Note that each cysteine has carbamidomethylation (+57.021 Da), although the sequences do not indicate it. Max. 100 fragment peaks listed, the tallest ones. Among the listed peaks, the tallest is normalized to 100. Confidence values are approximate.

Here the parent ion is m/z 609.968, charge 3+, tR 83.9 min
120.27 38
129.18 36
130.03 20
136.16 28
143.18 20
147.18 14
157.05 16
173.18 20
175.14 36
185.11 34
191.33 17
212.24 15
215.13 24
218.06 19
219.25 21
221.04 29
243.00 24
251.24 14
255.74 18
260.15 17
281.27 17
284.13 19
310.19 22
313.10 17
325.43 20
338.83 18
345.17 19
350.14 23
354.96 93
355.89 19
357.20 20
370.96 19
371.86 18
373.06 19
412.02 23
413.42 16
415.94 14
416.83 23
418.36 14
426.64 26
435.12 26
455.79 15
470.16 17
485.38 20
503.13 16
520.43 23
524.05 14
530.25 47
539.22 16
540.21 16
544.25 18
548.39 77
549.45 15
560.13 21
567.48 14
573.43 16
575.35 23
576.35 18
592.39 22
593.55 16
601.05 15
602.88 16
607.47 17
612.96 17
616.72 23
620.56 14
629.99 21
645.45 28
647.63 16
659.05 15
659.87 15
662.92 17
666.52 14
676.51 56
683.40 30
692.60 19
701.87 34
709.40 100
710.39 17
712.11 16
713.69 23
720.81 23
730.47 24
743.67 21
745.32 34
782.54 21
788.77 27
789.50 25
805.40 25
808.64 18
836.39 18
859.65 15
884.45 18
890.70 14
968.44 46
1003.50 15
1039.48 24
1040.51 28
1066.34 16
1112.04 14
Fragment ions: {"y1": 175.14, "y4": 548.39, "y5": 676.51, "y6": 789.50, "b6": 709.40, "b8": 968.44, "b9": 1039.48, "b9^2+": 520.43, "y4 13C": 549.45, "b6 13C": 710.39}
Suggested sequence: [Carbamyl]-NTHALEMQALQIMER [low]
Neutral mass: 1826.882 Da

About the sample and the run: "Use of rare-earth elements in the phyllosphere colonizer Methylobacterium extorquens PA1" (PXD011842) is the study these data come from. The sample material stems from Methylorubrum extorquens PA1. Sample conditions: strain: PA1; material: bacterial cells. The digesting enzyme was trypsin. Instrument used: Orbitrap Fusion. Fragmentation used: HCD. Fragment masses are of low resolution, good to about 0.5 m/z.